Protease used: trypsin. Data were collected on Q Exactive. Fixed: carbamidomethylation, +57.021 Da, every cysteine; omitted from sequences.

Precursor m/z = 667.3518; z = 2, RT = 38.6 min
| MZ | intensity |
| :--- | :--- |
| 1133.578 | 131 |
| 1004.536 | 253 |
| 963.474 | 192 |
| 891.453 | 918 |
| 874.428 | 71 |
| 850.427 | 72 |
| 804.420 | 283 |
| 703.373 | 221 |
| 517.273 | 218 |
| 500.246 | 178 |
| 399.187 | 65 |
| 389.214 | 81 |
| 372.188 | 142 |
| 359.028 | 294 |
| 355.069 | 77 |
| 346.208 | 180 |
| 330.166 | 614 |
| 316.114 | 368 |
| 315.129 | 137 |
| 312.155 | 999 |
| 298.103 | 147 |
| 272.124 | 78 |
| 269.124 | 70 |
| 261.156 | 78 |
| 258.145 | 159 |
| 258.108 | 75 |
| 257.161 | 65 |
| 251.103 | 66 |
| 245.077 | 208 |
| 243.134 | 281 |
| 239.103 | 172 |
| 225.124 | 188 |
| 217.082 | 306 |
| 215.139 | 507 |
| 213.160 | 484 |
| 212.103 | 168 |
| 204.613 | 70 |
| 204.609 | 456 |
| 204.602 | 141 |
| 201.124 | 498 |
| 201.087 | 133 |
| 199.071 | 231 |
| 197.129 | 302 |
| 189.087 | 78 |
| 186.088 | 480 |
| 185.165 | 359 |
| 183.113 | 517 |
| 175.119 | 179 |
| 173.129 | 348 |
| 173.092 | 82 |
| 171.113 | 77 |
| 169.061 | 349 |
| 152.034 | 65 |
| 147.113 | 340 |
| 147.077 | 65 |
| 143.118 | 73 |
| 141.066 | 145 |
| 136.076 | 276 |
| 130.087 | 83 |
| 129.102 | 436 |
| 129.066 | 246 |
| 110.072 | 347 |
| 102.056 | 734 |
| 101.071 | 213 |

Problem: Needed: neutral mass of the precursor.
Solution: (m/z − 1.00728) × 2 = 1332.689 Da.

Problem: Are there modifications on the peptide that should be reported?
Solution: None.

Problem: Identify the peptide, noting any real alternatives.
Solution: LSEISTSVQQNK
Conf.: very strong

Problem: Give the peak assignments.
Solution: 101.071 (imm. Q), 102.056 (imm. E), 129.102 (y_1-H2O), 130.087 (y_1-NH3), 147.113 (y_1), 173.129 (a_2), 183.113 (b_2-H2O), 201.124 (b_2), 261.156 (y_2), 312.155 (b_3-H2O), 330.166 (b_3), 372.188 (y_3-NH3), 389.214 (y_3), 500.246 (y_4-NH3), 517.273 (y_4), 703.373 (y_6), 804.420 (y_7), 874.428 (y_8-NH3), 891.453 (y_8), 1004.536 (y_9), 1133.578 (y_10)

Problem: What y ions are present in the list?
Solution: y1, y2, y3, y4, y6, y7, y8, y9 and y10.

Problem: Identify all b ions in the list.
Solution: b2 and b3.

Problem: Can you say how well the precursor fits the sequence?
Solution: The theoretical m/z is 667.3515, which gives an error of +0.4 ppm.